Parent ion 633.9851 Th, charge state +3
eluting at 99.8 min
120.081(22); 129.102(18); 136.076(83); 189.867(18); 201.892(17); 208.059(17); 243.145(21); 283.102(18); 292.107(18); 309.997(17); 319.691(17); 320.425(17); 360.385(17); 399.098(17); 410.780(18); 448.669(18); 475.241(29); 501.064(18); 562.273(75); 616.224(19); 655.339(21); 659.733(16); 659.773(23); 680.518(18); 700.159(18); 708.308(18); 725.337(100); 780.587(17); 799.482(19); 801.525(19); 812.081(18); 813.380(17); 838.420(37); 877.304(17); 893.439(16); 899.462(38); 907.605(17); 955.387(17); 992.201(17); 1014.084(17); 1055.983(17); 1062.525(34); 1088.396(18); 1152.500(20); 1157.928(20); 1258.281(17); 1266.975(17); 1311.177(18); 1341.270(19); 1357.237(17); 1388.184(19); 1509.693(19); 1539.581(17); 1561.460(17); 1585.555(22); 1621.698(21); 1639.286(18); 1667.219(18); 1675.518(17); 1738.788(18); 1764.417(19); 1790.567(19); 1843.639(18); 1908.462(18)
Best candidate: NKVPESPFYLYSWNR (99%)
Elemental formula: C90H126N22O24
Intensity explained: 33%
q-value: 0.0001
Protein: diaminopimelate decarboxylase (CHLRE_01g050100v5, A8HNC0)
Residues: 80-94
Organism: Chlamydomonas reinhardtii
Order taken from the database: N1-K2, V3-S6, P7-F8, W13-R15
Interpreted peaks:
F immonium	120.081
Y immonium	136.076
b2	243.145
y3	475.241
y4	562.273
b6	655.339
y5-NH3	708.308
y5	725.337
y6	838.420
b8	899.462
b9	1062.525

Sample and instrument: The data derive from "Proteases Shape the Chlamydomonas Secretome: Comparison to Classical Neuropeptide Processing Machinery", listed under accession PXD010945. In terms of species, the sample is from Chlamydomonas reinhardtii. The sample: material: soluble secretome of mating gametes; extract: SDS-PAGE gel slice, tryptic digest. Digestion was done with trypsin. The measurements were made on Orbitrap Fusion.